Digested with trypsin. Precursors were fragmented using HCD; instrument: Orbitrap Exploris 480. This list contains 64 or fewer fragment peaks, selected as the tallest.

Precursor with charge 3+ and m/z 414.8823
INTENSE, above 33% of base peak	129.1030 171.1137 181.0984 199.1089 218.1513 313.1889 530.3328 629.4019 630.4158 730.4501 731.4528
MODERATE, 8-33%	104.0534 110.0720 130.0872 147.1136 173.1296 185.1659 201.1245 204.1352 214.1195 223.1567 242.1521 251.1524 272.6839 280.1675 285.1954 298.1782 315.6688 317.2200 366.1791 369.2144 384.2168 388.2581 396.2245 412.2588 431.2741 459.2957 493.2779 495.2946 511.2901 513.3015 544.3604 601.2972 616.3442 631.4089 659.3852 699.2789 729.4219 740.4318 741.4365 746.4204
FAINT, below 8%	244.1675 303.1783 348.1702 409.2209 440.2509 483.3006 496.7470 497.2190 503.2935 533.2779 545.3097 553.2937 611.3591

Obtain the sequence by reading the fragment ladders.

For precursor m/z 414.8823 and charge 3+: neutral mass 1241.625 Da.

From the C-terminus, the y series, with water plus one proton (19.018) as its origin:
y1 147.1136: +128.0958 = K
y3 431.2741: +284.1605 = a gap, perhaps Q + R
y4 544.3604: +113.0863 = L/I
y5 659.3852: +115.0248 = D
y6 746.4204: +87.0352 = S
Delta (MH+ - last y): 496.21 = an unread stretch

b ladder from the N-terminus, baseline proton = 1.007:
b2 251.1524: +250.1451 = a gap, perhaps H + L/I
b3 366.1791: +115.0267 = D
b4 497.2190: +131.0399 = M
b6 699.2789: +202.0599 = a gap, perhaps A + M, or C + V, or D + S

That gives [250.1451]DMSDL[284.1605]K; these steps do not settle the rest. L = Leu or Ile.

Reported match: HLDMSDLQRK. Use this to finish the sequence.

The gap of 250.1451 is HL, calculated 250.143.
The gap of 284.1605 is QR, calculated 284.160.
Whole peptide: calculated 1241.619 Da, measured 1241.625.

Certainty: 99%
Peak annotations: 104.0534: imm. M; 110.0720: imm. H; 129.1030: y1-H2O; 130.0872: y1-NH3; 147.1136: y1; 223.1567: a2; 251.1524: b2; 272.6839: y4^2; 348.1702: b3-H2O; 366.1791: b3; 431.2741: y3; 496.7470: y8^2; 497.2190: b4; 544.3604: y4; 553.2937: y9^2; 659.3852: y5; 699.2789: b6; 746.4204: y6